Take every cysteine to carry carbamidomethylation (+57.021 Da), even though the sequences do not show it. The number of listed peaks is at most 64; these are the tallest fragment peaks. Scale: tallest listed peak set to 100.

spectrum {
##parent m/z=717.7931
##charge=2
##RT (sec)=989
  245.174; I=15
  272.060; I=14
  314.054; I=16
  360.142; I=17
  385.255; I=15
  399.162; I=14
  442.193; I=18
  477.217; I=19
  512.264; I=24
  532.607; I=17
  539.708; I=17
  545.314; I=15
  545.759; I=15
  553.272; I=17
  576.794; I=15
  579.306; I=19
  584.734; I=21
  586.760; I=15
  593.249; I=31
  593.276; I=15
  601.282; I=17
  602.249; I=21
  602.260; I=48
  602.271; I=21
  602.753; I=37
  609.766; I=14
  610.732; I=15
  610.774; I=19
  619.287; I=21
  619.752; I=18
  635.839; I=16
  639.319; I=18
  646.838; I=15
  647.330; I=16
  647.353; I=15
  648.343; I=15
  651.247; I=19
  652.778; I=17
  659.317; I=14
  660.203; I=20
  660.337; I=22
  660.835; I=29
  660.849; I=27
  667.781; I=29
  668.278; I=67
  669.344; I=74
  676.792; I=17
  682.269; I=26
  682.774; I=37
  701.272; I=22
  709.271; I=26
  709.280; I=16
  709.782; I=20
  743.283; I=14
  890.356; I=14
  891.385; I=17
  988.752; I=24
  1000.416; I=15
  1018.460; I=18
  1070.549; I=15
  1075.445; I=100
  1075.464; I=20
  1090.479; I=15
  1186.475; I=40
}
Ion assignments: 647.330 is y5; 890.356 is y6; 1075.445 is y8; 602.260 is y9^2+; 682.269 is y10^2+; 1000.416 is y7-H2O; 1186.475 is y9-NH3; 593.249 is y9-H2O^2+; 709.280 is precursor-NH3^2+; 682.774 is y10^2+ M+1; 709.782 is precursor-NH3^2+ M+1
Suggested sequence: ACQGQY(ph)ETIER - 0.95
Modified residues: phosphorylation on Y6
Elemental formula: C55H88N17O24PS
Calculated monoisotopic mass: 1433.5646 Da
Error: +4.9 ppm
Bonds covered: 5 of 10
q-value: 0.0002
Residues the ladder does not order: G4-Q5, E7-R11

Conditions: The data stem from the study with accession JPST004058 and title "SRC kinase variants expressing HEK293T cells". The sample analysed here came from Homo sapiens. Recorded for this sample: strain: HEK293T; material: cell lysate; extract: TiO2 phosphopeptide enrichment. Enzymatic digestion was performed using trypsin.